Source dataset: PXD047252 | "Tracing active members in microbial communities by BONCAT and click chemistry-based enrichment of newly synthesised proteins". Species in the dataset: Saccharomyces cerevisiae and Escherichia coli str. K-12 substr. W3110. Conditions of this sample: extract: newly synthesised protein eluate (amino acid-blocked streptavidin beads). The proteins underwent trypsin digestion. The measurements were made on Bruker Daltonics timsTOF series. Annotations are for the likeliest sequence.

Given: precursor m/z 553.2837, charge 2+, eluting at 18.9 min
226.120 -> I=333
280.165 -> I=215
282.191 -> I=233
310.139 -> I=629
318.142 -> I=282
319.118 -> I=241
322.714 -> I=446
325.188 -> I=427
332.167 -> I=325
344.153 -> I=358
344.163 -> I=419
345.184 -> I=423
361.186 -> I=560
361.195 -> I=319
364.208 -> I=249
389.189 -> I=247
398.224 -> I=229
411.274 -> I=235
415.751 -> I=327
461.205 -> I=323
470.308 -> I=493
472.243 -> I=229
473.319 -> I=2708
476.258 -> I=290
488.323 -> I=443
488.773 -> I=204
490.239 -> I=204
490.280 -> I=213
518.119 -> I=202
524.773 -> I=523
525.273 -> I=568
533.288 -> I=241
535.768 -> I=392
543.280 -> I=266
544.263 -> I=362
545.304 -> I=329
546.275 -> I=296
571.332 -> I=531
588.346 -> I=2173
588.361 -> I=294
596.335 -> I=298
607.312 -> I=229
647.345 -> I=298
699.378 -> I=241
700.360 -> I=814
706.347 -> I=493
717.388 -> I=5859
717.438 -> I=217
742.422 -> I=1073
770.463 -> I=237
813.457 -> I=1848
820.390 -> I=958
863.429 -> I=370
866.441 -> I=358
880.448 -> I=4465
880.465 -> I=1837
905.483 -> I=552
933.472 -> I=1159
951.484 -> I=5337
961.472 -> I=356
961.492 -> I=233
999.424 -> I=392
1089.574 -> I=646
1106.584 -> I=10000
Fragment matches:
b3: 226.120
a4: 361.186
b4: 389.189
PAYE internal: 461.205
EDKV internal: 472.243
y4: 473.319
y8++: 476.258
y9++: 524.773
y9++ isotope: 525.273
y5: 588.346
y6-H2O: 699.378
y6-NH3: 700.360
y6: 717.388
y7-NH3: 863.429
y7: 880.448
y8-H2O: 933.472
y8: 951.484
Matches:
1) GPAYEDKVAR [99%]
Calculated monoisotopic mass: 1104.5564 Da
Matched intensity: 47%
Bond coverage: 6 of 9
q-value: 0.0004